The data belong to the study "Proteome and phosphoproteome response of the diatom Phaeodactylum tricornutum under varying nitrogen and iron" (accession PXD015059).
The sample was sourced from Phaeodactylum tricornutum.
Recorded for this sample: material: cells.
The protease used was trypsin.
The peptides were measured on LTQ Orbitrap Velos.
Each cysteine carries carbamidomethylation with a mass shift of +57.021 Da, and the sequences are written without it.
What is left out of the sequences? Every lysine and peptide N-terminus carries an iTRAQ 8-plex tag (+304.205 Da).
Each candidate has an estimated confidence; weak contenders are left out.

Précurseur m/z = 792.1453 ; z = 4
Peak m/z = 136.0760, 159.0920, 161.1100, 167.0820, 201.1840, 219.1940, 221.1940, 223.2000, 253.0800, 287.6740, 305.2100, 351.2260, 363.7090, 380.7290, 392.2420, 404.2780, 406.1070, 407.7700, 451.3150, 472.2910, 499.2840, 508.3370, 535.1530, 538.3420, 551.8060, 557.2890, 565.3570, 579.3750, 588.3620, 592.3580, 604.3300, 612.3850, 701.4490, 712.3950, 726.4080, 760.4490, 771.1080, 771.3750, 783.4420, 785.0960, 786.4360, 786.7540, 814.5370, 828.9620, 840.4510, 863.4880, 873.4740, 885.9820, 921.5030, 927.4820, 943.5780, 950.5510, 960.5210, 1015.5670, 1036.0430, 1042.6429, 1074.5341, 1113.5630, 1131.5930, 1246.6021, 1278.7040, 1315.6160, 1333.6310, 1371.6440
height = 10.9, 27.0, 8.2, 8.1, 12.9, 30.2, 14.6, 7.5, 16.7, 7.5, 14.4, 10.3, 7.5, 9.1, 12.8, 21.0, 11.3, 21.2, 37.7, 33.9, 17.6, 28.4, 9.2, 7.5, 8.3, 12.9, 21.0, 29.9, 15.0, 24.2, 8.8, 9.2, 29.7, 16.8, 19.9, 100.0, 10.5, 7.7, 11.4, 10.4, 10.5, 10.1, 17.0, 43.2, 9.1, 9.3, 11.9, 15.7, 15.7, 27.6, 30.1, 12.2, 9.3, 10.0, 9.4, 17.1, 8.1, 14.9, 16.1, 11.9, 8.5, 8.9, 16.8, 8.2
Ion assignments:
y1	451.32
y2	565.36
y3	712.40
y4	840.45
y5	927.48
y6	1113.56
y6++	557.29
y8	1371.64
b1	404.28
b3	592.36
b5	760.45
b8	1015.57
y5-CH4SO	863.49
imm Y	136.08
imm W	159.09
intact tag	305.21
Likeliest peptide: VTSPAPSASSSYGNLAEEWSQM(ox)NK
How sure: 90%
Close rivals: none close
Mods: oxidation on M22; Chemical formula: C122[13C]14H213N35[15N]2O47S; Monoisotopic mass: 3164.5546 Da; Bonds covered: 11 of 23; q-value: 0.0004; From protein: Secreted protein (PHATR_46711, B5Y3J5); Protein's organism: Phaeodactylum tricornutum; Precursor neutral mass: 3164.552 Da